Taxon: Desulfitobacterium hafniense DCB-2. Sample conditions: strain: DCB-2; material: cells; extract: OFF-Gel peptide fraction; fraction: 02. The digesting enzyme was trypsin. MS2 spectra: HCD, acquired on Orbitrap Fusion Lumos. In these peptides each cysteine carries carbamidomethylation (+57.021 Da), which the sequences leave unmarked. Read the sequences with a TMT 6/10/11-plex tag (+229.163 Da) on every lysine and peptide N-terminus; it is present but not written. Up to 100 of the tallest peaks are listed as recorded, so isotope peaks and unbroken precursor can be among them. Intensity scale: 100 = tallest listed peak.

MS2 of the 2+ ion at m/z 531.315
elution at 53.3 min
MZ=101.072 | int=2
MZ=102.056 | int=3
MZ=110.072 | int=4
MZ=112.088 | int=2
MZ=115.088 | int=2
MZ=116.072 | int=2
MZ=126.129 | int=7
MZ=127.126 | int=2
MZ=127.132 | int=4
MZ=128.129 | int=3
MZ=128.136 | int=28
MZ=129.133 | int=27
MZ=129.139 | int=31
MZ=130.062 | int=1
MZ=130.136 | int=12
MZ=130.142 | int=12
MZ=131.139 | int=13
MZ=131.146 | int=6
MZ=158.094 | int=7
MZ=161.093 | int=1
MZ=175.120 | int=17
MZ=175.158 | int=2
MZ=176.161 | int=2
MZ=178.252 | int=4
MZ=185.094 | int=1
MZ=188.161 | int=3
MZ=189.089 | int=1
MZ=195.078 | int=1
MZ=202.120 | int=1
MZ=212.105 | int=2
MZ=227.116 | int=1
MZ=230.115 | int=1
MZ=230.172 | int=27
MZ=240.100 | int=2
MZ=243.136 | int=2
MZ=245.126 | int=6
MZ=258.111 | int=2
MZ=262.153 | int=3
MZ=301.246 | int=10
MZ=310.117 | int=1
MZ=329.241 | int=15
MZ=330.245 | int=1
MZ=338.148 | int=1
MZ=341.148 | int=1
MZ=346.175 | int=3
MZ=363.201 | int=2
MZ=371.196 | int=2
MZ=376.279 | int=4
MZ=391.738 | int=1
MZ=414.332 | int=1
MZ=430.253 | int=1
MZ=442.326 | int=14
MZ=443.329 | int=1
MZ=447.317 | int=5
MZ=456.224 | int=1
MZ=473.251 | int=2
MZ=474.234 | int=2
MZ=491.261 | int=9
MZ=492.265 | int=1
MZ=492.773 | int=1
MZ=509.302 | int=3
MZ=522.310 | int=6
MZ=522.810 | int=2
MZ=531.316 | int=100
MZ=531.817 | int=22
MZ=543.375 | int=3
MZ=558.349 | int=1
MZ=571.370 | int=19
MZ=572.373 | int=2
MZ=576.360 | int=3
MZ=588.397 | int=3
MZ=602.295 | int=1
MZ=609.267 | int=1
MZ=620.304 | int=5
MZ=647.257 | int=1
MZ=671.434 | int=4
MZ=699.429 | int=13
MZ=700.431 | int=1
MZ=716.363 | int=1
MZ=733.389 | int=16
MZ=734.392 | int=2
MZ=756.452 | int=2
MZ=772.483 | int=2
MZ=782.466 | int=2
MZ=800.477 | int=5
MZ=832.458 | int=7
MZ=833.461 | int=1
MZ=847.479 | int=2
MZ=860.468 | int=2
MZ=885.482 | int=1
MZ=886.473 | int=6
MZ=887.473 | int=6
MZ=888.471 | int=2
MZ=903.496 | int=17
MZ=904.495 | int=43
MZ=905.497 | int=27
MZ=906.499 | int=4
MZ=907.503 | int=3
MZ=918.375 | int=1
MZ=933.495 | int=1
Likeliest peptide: VIEQTSR 99%
Modifications: only the fixed ones
Chemical formula: C42[13C]4H81N12[15N]O15
Calculated mass: 1060.6080 Da
Cleavages seen: 6 of 6
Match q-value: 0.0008
From protein: ATP-dependent Clp protease proteolytic subunit 1 (clpP1, Q250C6)
Protein positions: 8-14
Organism: Desulfitobacterium hafniense
Cleavage: one end was not made by the enzyme
Fragment ions:
* 175.12 = y1+ +R
* 262.15 = y2+ +S
* 363.20 = y3+ +T
* 491.26 = y4+ +Q
* 620.30 = y5+ +E
* 733.39 = y6+ +I
* 329.24 = b1+ +V
* 442.33 = b2+ +I
* 571.37 = b3+ +E
* 699.43 = b4+ +Q
* 800.48 = b5+ +T
* 158.09 = y1-NH3+
* 245.13 = y2-NH3+
* 346.18 = y3-NH3+
* 473.25 = y4-H2O+
* 474.23 = y4-NH3+
* 602.30 = y5-H2O+
* 716.36 = y6-NH3+
* 782.47 = b5-H2O+
* 301.25 = a1+
* 414.33 = a2+
* 543.38 = a3+
* 671.43 = a4+
* 772.48 = a5+
* 522.31 = precursor-H2O++
* 531.32 = precursor++
* 161.09 = internal TS-CO
* 189.09 = internal TS
* 202.12 = internal QT-CO
* 212.11 = internal QT-H2O
* 230.12 = internal QT
* 240.10 = internal EQ-H2O
* 243.14 = internal IE
* 258.11 = internal EQ
* 371.20 = internal IEQ
* 101.07 = imm. Q
* 102.06 = imm. E
* 112.09 = imm. R-NH3
* 230.17 = tag ion
* 126.13 = reporter ion
* 127.13 = reporter ion
* 127.13 = reporter ion
* 128.13 = reporter ion
* 128.14 = reporter ion
* 129.13 = reporter ion
* 129.14 = reporter ion
* 130.14 = reporter ion
* 130.14 = reporter ion
* 131.14 = reporter ion
* 131.15 = reporter ion
* 330.25 = b1+ 13C
* 443.33 = b2+ 13C
* 492.27 = y4+ 13C
* 522.81 = precursor-H2O++ 13C
* 531.82 = precursor++ 13C
* 572.37 = b3+ 13C
* 700.43 = b4+ 13C
* 734.39 = y6+ 13C